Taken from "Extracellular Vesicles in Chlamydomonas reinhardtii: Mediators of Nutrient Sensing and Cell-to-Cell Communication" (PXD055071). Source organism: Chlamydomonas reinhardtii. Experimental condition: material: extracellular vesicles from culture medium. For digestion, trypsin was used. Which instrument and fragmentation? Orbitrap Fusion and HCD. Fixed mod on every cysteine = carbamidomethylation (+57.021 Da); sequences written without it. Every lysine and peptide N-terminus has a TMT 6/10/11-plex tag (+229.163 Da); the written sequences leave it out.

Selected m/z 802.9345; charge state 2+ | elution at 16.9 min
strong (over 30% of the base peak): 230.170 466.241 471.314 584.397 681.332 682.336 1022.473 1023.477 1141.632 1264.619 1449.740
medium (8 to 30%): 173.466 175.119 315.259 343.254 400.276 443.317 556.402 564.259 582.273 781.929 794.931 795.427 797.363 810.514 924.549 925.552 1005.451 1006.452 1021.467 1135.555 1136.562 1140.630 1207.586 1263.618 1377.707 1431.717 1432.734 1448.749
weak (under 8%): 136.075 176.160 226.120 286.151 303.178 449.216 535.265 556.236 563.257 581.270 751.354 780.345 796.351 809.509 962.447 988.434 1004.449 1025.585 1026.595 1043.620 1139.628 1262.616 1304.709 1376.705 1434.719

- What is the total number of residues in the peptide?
  Peptide length = 12 residues.

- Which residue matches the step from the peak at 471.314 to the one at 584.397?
  For a gap of 113.083, the match is leucine or isoleucine (L/I), with residue mass 113.084.

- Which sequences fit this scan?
    LGAIPQN[+0.9840]TNYQR, almost certain

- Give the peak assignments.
  * 584.397 = b4+
* 471.314 = b3+
* 466.241 = y3+
* 230.170 = cleaved tag
* 681.332 = y5+
* 343.254 = b1+
* 175.119 = y1+
* 1021.467 = y8+
* 556.402 = a4+
* 315.259 = a1+
* 400.276 = b2+
* 443.317 = a3+
* 286.151 = y2-NH3+
* 809.509 = b6+
* 556.236 = int PQN[+0.9840]TN
* 1139.628 = b9+
* 303.178 = y2+
* 1004.449 = y8-NH3+
* 136.075 = imm. Y
* 449.216 = y3-NH3+
* 1262.616 = y11+
* 563.257 = y4-NH3+
* 1025.585 = b8+

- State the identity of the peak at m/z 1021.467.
  m/z 1021.467 corresponds to y8+, i.e. the last 8 residues (PQNTNYQR), charge 1+.

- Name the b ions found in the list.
  b1, b2, b3, b4, b6, b8 and b9.